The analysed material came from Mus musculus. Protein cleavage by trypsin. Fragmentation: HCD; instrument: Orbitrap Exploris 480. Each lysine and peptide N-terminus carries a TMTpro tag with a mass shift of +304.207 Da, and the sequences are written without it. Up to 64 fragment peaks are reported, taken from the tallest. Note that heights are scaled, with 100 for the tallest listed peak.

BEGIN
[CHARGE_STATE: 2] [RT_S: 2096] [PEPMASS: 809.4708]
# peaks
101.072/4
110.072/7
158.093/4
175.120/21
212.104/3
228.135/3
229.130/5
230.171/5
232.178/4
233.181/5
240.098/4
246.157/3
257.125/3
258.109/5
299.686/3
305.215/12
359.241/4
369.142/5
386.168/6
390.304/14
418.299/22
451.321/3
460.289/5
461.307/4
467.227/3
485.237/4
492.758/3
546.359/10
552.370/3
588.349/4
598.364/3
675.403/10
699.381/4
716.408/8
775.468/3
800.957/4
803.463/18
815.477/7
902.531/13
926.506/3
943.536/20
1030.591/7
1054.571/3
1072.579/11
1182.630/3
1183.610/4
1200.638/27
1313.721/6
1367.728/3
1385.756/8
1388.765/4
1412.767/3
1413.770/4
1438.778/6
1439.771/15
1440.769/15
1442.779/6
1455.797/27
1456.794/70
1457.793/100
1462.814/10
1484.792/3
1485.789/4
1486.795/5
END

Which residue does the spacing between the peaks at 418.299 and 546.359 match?
Gap of 128.060 observed, consistent with residue mass 128.059 for glutamine (Q).

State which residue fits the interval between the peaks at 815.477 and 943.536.
Measured gap 128.059 versus residue mass 128.059: a match to glutamine (Q).

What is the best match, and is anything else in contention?
IQEQVQQTLAR (confidence 99%)

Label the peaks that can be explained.
* 101.072 = immonium Q
* 158.093 = y1-NH3
* 175.120 = y1
* 229.130 = y2-NH3
* 246.157 = y2
* 305.215 = whole tag
* 359.241 = y3
* 386.168 = internal QEQ
* 390.304 = a1
* 418.299 = b1
* 460.289 = y4
* 485.237 = internal QEQV
* 546.359 = b2
* 588.349 = y5
* 675.403 = b3
* 699.381 = y6-NH3
* 716.408 = y6
* 775.468 = a4
* 800.957 = precursor-NH3²⁺
* 803.463 = b4
* 815.477 = y7
* 902.531 = b5
* 926.506 = y8-NH3
* 943.536 = y8
* 1030.591 = b6
* 1054.571 = y9-H2O
* 1072.579 = y9
* 1182.630 = y10-H2O
* 1183.610 = y10-NH3
* 1200.638 = y10

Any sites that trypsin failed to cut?
The peptide contains none.

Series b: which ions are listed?
b1, b2, b3, b4, b5 and b6.

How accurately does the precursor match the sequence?
Taking 809.4658 as the calculated m/z, the error equals +6.2 ppm.

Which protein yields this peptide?
Plakophilin-2 (Pkp2, Q9CQ73), residues 56 to 66.